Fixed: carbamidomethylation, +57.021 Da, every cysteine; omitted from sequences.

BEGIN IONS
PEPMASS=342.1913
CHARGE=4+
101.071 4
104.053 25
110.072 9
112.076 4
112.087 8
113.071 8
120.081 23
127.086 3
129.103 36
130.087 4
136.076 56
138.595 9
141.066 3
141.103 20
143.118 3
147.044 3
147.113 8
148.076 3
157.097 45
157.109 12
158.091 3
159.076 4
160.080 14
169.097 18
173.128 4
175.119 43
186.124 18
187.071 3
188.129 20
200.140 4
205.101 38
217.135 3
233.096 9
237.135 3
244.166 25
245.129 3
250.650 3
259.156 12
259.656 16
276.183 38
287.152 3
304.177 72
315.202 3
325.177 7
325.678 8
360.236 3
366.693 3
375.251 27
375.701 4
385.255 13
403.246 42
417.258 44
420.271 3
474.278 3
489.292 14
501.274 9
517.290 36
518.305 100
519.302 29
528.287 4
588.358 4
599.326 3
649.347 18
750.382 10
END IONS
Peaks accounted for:
* 104.053 = M immonium
* 112.087 = R-NH3 immonium
* 120.081 = F immonium
* 141.066 = int(TG-H2O)
* 157.109 = y1-H2O
* 158.091 = y1-NH3
* 159.076 = int(TG)
* 175.119 = y1
* 186.124 = int(GK)
* 205.101 = int(TM-CO)
* 233.096 = int(TM)
* 250.650 = y5-H2O 2+
* 259.656 = y5 2+
* 276.183 = a2
* 287.152 = b2-NH3
* 304.177 = b2
* 325.177 = y6 2+
* 360.236 = y3
* 366.693 = y7-H2O 2+
* 375.251 = a3
* 375.701 = y7 2+
* 403.246 = b3
* 417.258 = y4
* 489.292 = a4
* 501.274 = y5-NH3
* 517.290 = b4
* 518.305 = y5
* 599.326 = b5-NH3
* 649.347 = y6
Potential peptides:
  RFVNVTMTGGKR | 99%
PTMs: none
Formula: C58H100N20O16S
Monoisotopic mass: 1364.7347 Da
Matched intensity: 61%
Bond coverage: 9 of 11
From protein: 40S ribosomal protein S30 (NCU09089, V5INR8)
Residues: 43-54
Species: Neurospora crassa
Neutral mass: 1364.736 Da
Residues the ladder does not order: R1-F2, G10-K11

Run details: Taxonomy: Neurospora crassa. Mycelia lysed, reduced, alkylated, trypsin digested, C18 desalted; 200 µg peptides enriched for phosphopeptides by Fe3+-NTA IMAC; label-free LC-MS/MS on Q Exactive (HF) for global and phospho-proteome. Sample conditions: strain: FGSC 2489; genotype: wild type; medium: Vogel's salts, pre-grown on 2% sucrose; treatment: D-galacturonic acid + L-rhamnose; dose: 1 mM each; time: 2 minute. Digestion was done with trypsin.